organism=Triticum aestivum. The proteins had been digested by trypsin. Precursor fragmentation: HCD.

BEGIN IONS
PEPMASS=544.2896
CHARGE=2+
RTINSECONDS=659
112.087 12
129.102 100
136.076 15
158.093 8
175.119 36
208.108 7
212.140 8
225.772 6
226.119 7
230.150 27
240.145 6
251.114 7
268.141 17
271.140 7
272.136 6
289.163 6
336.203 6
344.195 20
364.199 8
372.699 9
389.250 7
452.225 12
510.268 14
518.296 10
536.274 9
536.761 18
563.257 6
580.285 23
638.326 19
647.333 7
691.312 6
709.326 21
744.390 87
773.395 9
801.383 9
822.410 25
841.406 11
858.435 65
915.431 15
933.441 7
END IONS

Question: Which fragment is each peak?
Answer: 112.087 is imm R-NH3 | 158.093 is y(1)-NH3 | 175.119 is y(1) | 212.140 is b(2)-H2O | 230.150 is b(2) | 344.195 is b(3) | 372.699 is y(6)²⁺ | 389.250 is y(3) | 518.296 is y(4) | 647.333 is y(5) | 744.390 is y(6) | 841.406 is y(7)-NH3 | 858.435 is y(7)

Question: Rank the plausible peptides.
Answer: TKNPEEITR [99%]

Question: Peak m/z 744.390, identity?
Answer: The ion observed at m/z 744.390 is y(6). It represents the last 6 residues (PEEITR), charge 1+.